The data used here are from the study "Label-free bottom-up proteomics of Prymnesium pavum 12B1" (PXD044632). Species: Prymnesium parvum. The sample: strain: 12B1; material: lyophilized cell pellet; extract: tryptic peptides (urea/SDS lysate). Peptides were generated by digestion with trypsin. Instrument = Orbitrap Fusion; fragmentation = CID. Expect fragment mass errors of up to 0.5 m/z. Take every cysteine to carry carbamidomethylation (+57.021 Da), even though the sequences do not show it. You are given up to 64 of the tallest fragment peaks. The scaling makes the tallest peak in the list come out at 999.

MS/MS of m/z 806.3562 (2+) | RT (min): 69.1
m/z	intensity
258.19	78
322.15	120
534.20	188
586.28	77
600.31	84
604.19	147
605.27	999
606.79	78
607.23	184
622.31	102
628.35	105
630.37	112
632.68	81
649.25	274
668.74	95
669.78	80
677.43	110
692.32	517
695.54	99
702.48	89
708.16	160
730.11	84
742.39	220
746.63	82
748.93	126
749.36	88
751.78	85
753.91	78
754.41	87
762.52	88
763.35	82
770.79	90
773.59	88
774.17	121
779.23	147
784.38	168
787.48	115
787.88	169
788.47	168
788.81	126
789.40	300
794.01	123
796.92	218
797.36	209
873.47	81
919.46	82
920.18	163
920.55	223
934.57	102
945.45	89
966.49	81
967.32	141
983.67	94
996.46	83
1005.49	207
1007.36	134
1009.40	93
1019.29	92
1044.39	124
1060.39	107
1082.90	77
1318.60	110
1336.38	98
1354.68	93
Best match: DAAYDAAEISAEETR
Probability: 99%
Formula: C66H102N18O29; Mass error: -5.1 ppm; Bond coverage: 7 of 14; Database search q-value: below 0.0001; Taxon: Prymnesium parvum; Measured neutral mass: 1610.698 Da
Assigned peaks:
258.19	78	n/a
322.15	120	n/a
534.20	188	y4
586.28	77	n/a
600.31	84	n/a
604.19	147	n/a
605.27	999	y5
606.79	78	n/a
607.23	184	b6
622.31	102	n/a
628.35	105	n/a
630.37	112	n/a
632.68	81	n/a
649.25	274	n/a
668.74	95	n/a
669.78	80	n/a
677.43	110	n/a
692.32	517	y6
695.54	99	n/a
702.48	89	n/a
708.16	160	n/a
730.11	84	n/a
742.39	220	n/a
746.63	82	n/a
748.93	126	y14^2+
749.36	88	n/a
751.78	85	n/a
753.91	78	n/a
754.41	87	n/a
762.52	88	n/a
763.35	82	n/a
770.79	90	n/a
773.59	88	n/a
774.17	121	n/a
779.23	147	n/a
784.38	168	n/a
787.48	115	n/a
787.88	169	n/a
788.47	168	n/a
788.81	126	n/a
789.40	300	b8-H2O
794.01	123	n/a
796.92	218	n/a
797.36	209	precursor-H2O^2+
873.47	81	n/a
919.46	82	n/a
920.18	163	n/a
920.55	223	n/a
934.57	102	y8
945.45	89	n/a
966.49	81	n/a
967.32	141	n/a
983.67	94	n/a
996.46	83	n/a
1005.49	207	y9
1007.36	134	b10
1009.40	93	n/a
1019.29	92	n/a
1044.39	124	n/a
1060.39	107	b11-H2O
1082.90	77	n/a
1318.60	110	b13-H2O
1336.38	98	n/a
1354.68	93	y12